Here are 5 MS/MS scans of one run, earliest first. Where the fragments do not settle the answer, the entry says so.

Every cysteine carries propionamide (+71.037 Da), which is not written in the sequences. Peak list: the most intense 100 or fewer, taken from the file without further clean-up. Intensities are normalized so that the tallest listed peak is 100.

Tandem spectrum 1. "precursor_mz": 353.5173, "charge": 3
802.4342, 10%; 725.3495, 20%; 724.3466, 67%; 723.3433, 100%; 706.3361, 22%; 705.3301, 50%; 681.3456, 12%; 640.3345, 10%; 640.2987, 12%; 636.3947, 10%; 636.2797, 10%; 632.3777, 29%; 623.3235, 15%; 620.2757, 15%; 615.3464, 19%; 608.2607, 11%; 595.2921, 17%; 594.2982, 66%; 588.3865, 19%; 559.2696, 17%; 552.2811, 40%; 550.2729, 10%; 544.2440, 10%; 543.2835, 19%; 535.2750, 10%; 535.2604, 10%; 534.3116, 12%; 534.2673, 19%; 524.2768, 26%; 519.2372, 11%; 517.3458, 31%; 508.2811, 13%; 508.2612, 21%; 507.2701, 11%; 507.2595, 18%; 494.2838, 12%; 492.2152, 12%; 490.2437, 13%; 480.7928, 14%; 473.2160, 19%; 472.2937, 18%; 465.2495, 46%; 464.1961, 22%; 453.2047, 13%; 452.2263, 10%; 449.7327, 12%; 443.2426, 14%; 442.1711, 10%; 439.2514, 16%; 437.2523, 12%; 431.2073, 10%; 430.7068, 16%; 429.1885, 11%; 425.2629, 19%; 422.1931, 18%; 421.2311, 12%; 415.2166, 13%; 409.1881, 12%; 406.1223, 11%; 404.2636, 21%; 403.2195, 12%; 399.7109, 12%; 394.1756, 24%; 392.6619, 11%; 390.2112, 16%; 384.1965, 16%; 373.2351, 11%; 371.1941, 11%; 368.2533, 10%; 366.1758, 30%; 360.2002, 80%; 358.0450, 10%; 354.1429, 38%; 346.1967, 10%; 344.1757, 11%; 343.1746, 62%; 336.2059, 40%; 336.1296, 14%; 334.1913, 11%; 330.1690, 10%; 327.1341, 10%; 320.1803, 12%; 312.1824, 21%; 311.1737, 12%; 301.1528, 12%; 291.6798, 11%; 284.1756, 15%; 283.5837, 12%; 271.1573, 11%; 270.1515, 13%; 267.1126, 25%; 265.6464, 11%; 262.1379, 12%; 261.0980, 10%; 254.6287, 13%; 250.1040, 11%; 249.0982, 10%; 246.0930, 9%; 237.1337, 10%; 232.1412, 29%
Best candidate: VVHESFQGR (0.99)
Modified residues: none; Calculated mass: 1057.5305 Da; Mass error: -0.4 ppm; Bonds covered: 6 of 8; Termini: one end was not made by the enzyme
Annotation: 232.14 y2 | 336.13 int HES-H2O | 336.21 b3 | 343.17 y3-NH3 | 344.18 y3-NH3 isotope | 354.14 int HES | 360.20 y3 | 422.19 y7-NH3++ | 430.71 y7++ | 431.21 y7++ isotope | 437.25 a4 | 465.25 b4 | 490.24 y4-NH3 | 492.22 int ESFQ | 507.27 y4 | 534.27 b5-H2O | 535.28 b5-H2O isotope | 552.28 b5 | 594.30 y5 | 681.35 b6-H2O | 705.33 y6-H2O | 706.34 y6-H2O isotope | 723.34 y6 | 724.35 y6 isotope | 725.35 y6 2nd isotope

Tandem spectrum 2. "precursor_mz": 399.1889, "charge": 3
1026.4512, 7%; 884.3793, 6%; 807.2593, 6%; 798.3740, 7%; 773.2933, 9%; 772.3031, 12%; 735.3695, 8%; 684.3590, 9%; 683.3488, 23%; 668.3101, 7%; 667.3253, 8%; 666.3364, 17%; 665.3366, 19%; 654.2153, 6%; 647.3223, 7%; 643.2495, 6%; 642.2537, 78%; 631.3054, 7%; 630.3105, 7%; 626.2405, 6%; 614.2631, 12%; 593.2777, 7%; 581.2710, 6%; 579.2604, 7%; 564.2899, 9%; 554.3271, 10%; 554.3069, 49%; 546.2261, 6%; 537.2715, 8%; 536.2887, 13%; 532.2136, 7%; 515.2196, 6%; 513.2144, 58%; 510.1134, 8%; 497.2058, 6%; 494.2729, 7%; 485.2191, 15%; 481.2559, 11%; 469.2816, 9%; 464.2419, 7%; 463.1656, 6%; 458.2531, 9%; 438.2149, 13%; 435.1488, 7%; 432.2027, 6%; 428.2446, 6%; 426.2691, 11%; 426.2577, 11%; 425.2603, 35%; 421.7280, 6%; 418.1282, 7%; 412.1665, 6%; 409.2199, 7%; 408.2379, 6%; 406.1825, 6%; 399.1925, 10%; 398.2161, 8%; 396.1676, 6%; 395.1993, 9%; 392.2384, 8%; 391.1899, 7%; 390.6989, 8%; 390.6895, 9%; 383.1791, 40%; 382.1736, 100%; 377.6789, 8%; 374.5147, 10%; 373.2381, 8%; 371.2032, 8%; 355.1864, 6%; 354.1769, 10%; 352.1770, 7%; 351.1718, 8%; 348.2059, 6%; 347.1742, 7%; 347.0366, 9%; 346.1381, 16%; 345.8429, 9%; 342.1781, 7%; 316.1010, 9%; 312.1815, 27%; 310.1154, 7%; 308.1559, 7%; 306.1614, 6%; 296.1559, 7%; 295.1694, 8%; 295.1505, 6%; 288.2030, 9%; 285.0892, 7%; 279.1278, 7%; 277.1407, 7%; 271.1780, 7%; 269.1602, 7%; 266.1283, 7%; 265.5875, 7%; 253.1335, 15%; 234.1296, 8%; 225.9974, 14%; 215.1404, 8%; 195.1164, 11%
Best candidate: QAAE(-h2o)MEELHR (0.85)
Modified residues: dehydration on E4; Calculated mass: 1194.5452 Da; Mass error: -0.2 ppm; Bonds covered: 5 of 9
Annotation: 253.13 b3-H2O | 295.15 y2-NH3 | 312.18 y2 | 342.18 y5++ | 354.18 a4 | 382.17 b4 | 383.18 b4 isotope | 399.19 precursor+++ | 408.24 y3-NH3 | 425.26 y3 | 485.22 a5 | 513.21 b5 | 554.31 y4 | 614.26 a6 | 642.25 b6 | 665.34 y5-H2O | 666.34 y5-H2O isotope | 683.35 y5 | 884.38 b8

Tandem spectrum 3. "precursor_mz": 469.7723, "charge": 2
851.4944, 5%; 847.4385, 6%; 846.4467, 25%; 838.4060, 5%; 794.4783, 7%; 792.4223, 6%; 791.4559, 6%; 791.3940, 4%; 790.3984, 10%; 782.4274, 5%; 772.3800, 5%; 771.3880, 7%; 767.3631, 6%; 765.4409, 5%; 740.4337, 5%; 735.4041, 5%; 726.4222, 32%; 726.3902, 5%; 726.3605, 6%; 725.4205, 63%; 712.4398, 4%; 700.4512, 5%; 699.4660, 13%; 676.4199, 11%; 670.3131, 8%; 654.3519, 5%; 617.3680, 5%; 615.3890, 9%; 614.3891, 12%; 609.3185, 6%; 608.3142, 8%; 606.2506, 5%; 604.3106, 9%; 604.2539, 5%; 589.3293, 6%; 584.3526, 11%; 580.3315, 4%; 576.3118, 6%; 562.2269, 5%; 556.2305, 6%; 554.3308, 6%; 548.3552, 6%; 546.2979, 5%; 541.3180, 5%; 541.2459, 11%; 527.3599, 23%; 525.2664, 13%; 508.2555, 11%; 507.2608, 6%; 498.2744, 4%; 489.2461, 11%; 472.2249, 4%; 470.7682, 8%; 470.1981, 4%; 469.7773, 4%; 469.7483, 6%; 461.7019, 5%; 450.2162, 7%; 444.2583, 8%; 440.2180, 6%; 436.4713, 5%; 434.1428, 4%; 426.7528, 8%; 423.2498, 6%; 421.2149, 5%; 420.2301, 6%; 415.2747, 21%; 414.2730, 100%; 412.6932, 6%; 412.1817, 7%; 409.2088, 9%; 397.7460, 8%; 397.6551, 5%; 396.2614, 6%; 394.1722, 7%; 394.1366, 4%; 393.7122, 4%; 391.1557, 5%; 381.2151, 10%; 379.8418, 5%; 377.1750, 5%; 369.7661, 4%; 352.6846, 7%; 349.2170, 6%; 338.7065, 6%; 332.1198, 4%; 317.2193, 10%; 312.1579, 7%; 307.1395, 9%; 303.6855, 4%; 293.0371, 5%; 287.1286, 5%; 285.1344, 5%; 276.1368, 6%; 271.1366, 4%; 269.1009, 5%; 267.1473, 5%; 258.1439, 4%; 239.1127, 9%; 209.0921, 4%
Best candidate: SGPT(-h2o)SLPLGK (0.80) or S(-h2o)GPTSLPLGK (0.05)
Annotation (top candidate): 307.14 b4-H2O | 317.22 y3 | 349.22 y7++ | 381.22 int PT(-h2o)SL | 394.17 b5-H2O | 396.26 y4-H2O | 397.75 y8++ | 412.18 b5 | 414.27 y4 | 415.27 y4 isotope | 507.26 b6-H2O | 525.27 b6 | 527.36 y5 | 604.31 b7-H2O | 614.39 y6 | 615.39 y6 isotope | 735.40 b8 | 792.42 b9 | 794.48 y8 | 851.49 y9

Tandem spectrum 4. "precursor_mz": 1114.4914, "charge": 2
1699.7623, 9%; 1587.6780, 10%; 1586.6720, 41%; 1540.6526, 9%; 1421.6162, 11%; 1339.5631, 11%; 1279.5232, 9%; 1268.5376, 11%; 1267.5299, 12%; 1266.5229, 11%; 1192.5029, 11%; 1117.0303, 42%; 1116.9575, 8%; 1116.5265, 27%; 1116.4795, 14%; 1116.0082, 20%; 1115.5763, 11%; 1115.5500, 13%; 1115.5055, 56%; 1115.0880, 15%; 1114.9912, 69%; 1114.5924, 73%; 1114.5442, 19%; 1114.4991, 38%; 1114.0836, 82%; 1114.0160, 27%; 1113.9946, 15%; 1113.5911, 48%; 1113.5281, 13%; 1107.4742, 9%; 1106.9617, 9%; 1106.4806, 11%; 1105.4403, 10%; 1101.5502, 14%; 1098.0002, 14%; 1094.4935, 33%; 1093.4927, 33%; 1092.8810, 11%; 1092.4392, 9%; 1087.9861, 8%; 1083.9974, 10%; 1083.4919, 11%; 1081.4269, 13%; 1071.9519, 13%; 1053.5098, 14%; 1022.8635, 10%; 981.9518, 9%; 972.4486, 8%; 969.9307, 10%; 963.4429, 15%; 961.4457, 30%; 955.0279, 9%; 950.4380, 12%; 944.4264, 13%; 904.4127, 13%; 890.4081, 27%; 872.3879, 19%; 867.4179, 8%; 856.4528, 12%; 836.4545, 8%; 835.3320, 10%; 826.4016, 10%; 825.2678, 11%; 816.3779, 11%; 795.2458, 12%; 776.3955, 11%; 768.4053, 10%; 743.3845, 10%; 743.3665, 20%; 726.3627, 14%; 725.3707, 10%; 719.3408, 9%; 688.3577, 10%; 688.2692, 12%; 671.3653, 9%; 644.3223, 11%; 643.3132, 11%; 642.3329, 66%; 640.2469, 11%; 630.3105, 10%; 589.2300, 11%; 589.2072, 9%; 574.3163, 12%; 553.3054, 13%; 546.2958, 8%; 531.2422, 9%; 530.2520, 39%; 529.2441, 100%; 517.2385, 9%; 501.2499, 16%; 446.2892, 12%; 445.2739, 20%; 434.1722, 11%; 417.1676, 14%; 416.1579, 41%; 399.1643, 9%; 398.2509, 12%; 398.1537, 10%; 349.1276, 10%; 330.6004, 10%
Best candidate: GMSQLIT(fo)MACGSCSNENALK (0.20) or (fo)-GMSQLITMACGSCSNENALK (0.10)
Annotation (top candidate): 445.27 y4 | 517.24 b5 | 574.32 y5 | 688.36 y6 | 872.39 b8-H2O | 890.41 b8 | 904.41 y16-NH3++ | 944.43 b9-NH3 | 961.45 b9 | 1093.49 y10 | 1094.49 y10 isotope | 1192.50 b11 | 1267.53 y11 | 1268.54 y11 isotope | 1279.52 b12

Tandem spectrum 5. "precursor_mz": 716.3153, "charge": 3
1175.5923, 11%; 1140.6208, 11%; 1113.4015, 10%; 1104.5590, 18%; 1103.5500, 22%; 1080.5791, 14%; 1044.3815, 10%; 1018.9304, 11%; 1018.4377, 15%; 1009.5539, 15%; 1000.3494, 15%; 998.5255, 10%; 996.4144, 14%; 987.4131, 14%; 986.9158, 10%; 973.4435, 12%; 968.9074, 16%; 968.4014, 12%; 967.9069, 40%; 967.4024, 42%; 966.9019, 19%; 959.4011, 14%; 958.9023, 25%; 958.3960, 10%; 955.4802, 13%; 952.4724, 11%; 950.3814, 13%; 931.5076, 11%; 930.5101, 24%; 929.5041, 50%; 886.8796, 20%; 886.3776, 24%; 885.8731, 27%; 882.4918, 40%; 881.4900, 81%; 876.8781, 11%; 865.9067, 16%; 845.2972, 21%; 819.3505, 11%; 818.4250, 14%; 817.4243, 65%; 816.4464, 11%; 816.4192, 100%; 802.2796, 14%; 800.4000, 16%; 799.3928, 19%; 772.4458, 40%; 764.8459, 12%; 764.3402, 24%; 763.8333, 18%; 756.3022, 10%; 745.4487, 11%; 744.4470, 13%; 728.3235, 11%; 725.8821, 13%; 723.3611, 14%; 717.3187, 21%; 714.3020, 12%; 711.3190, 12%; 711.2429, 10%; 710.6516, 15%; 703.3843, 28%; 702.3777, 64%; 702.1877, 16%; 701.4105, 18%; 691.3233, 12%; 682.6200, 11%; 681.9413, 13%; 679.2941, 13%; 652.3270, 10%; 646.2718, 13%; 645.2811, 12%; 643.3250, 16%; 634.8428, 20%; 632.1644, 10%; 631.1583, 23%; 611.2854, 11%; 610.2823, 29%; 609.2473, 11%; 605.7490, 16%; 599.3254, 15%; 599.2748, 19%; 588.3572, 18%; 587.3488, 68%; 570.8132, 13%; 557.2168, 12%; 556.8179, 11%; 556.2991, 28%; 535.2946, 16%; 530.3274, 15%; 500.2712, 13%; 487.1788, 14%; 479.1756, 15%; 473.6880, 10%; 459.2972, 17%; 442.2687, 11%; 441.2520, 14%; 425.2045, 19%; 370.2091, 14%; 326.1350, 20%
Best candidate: LTYDEAVQACLNDGAQIAK + an iron(III) ion in place of three protons (+52.911 Da) (site open) (0.90)
Annotation: 370.21 int AVQA | 442.27 y4-NH3 | 459.30 y4 | 530.33 y5 | 587.35 y6 | 588.36 y6 isotope | 702.38 y7 | 703.38 y7 isotope | 799.39 y8-NH3 | 800.40 y8-NH3 isotope | 816.42 y8 | 817.42 y8 isotope | 818.43 y8 2nd isotope | 845.30 b7 | 929.50 y9 | 930.51 y9 isotope | 931.51 y9 2nd isotope | 958.40 y17-NH3++ | 966.90 y17++ | 967.40 y17++ isotope | 967.91 y17++ 2nd isotope | 968.40 y17++ 3rd isotope | 1044.38 b9 | 1103.55 y10 | 1104.56 y10 isotope

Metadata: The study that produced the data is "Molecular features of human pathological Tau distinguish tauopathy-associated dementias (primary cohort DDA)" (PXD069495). Sample species: Homo sapiens. Digest: trypsin. Tandem mass spectra were obtained on timsTOF Pro.